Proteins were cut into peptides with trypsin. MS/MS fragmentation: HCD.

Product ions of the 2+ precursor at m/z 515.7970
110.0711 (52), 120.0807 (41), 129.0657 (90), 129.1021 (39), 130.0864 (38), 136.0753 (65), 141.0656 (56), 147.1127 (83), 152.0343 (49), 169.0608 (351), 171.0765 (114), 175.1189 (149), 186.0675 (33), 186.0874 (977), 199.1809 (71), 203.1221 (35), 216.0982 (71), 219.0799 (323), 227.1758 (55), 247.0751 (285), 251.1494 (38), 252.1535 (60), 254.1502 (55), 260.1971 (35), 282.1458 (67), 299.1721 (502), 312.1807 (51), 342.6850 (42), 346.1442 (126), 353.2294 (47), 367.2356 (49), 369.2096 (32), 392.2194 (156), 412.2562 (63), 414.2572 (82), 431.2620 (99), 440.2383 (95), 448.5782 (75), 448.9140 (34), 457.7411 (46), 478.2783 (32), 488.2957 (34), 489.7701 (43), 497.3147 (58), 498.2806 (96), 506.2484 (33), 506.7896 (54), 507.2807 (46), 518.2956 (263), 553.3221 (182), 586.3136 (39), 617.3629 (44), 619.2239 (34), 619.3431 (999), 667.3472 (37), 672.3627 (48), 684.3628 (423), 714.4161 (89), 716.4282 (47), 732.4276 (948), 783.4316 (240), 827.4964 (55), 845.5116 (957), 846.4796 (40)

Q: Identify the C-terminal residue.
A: Lysine, K.

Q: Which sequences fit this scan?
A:
- GQLLTSGNLK (99%)

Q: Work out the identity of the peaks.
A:
  619.3431 y6
  186.0874 b2
  845.5116 y8
  732.4276 y7
  299.1721 b3
  169.0608 b2-NH3
  518.2956 y5
  431.2620 y4
  714.4161 y7-H2O
  147.1127 y1
  414.2572 y8-H2O 2+
  199.1809 int. LL-CO
  282.1458 b3-NH3
  412.2562 b4
  227.1758 int. LL
  827.4964 y8-H2O
  506.7896 precursor-H2O 2+
  507.2807 precursor-NH3 2+
  129.1021 y1-H2O
  130.0864 y1-NH3
  260.1971 y2
  478.2783 y9-H2O 2+

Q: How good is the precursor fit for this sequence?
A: A theoretical m/z of 515.7982 puts the error at -2.3 ppm.